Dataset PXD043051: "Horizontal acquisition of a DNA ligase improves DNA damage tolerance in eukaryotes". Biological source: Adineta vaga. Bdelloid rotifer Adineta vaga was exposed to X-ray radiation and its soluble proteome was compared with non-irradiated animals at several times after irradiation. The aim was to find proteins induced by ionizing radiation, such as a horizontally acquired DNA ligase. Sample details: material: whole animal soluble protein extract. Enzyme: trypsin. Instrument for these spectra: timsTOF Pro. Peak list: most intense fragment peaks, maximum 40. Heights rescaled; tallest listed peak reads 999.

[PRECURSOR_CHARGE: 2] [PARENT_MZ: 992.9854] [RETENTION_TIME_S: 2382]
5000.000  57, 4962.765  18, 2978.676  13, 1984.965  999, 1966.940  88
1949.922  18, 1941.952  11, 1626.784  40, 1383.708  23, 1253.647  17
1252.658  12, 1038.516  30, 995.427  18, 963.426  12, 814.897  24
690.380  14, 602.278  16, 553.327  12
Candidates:
* ASSINEMTLNSFHQHIR (45%)
* ASSINEMTINSFHQHIR (45%)
I/L variants: identical fragment masses.
Peaks accounted for (top candidate):
- y4, 553.327
- y5, 690.380
- y8, 1038.516
- y10, 1252.658
- y11, 1383.708
- y13, 1626.784
- b6, 602.278
- p, 1984.965